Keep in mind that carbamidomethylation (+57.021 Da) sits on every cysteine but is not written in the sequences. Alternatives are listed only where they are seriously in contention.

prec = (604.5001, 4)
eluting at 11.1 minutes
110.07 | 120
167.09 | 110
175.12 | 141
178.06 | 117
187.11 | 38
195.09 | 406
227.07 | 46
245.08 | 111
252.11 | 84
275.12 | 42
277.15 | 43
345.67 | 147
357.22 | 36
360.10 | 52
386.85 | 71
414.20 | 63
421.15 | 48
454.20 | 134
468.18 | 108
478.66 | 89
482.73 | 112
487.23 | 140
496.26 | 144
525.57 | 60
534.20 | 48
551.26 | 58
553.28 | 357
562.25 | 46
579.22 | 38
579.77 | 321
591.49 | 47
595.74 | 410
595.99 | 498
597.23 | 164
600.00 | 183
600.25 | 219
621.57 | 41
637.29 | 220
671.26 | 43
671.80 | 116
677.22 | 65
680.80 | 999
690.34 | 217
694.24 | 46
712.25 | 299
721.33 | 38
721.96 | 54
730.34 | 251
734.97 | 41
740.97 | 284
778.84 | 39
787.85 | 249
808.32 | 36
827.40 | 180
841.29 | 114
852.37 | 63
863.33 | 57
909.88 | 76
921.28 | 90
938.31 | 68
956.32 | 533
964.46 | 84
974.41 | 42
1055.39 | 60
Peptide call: GHGSEEDEDVSDGHHHHGPSHR - 99%
Elemental formula: C96H135N37O38
Precursor error: -2.3 ppm
Explained intensity: 84%
Backbone bonds with an ion: 17 of 21
Protein's organism: Homo sapiens
Order not shown by the fragments: G1-H2, S4-E5, P19-H21
What each peak is: 175.12 (y1 +R); 496.26 (y4 +PSH); 553.28 (y5 +G); 277.15 (y5++); 690.34 (y6 +H); 345.67 (y6++); 827.40 (y7 +H); 414.20 (y7++); 964.46 (y8 +H); 482.73 (y8++); 551.26 (y9++ +H); 579.77 (y10++ +G); 386.85 (y10+++); 637.29 (y11++ +D); 680.80 (y12++ +S); 454.20 (y12+++); 730.34 (y13++ +V); 487.23 (y13+++); 787.85 (y14++ +D); 525.57 (y14+++); 852.37 (y15++ +E); 909.88 (y16++ +D); 974.41 (y17++ +E); 721.96 (y19+++ +SE); 740.97 (y20+++ +G); 195.09 (b2 +GH); 252.11 (b3 +G); 468.18 (b5 +SE); 597.23 (b6 +E); 712.25 (b7 +D); 841.29 (b8 +E); 421.15 (b8++); 956.32 (b9 +D); 478.66 (b9++); 1055.39 (b10 +V); 863.33 (b16++); 621.57 (b17+++ +H); 671.80 (y12-H2O++); 721.33 (y13-H2O++); 778.84 (y14-H2O++); 579.22 (b6-H2O); 694.24 (b7-H2O); 938.31 (b9-H2O); 167.09 (a2); 600.00 (parent-H2O++++); 600.25 (parent-NH3++++); 187.11 (internal-VS); 227.07 (internal-ED-H2O); 245.08 (internal-ED); 275.12 (internal-HH); 360.10 (internal-DED); 110.07 (imm H)

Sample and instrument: Biological source: Homo sapiens. Recorded for this sample: strain: K562; material: whole cells; treatment: in vivo crosslinking with DSBSO; dose: 2 mM DSBSO; extract: DBCO bead affinity enrichment of crosslinked peptides, size exclusion fractionation; fraction: SEC fraction 9. For digestion, trypsin was used. Instrument: Orbitrap Eclipse, HCD.